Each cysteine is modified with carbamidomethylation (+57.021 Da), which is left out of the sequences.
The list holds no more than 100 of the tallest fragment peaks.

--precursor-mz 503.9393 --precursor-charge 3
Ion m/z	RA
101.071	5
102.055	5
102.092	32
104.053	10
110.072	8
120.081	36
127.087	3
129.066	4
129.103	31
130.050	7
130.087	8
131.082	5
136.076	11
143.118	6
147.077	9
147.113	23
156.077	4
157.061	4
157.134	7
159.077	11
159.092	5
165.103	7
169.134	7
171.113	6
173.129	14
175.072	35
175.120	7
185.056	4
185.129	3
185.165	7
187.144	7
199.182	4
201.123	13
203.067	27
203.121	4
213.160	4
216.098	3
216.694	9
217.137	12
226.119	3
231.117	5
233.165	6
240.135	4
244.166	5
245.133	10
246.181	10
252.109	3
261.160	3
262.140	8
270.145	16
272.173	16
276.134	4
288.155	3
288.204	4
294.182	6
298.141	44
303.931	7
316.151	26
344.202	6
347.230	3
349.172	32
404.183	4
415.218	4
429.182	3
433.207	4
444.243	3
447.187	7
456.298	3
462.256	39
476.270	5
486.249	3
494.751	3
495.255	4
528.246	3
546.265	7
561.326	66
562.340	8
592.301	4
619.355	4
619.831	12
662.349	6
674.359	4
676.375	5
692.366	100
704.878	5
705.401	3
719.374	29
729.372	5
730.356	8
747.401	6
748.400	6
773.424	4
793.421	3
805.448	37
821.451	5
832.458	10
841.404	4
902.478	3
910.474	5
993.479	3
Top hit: TGLSQLHNALNDVK (prob. 0.90)
Mods: none; Theoretical neutral mass: 1508.7947 Da; Bonds covered: 7 of 13; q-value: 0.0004; Source protein: Exocyst complex component 3 (Exoc3, Q6KAR6); Neutral mass: 1508.796 Da
Fragment assignments: 101.071: immonium Q, 110.072: immonium H, 129.103: y1-H2O, 130.087: y1-NH3, 131.082: a2, 147.113: y1, 159.077: b2, 244.166: a3, 246.181: y2, 619.831: y11++, 676.375: y12++, 704.878: y13++, 719.374: b7-H2O, 773.424: y7, 910.474: y8

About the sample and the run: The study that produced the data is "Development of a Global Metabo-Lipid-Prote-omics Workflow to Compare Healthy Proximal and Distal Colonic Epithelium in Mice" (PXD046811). Material from Mus musculus was analysed. Recorded for this sample: genotype: wild type; health: healthy. The protein sample was treated with trypsin for digestion. Which instrument and fragmentation? Q Exactive HF-X and HCD.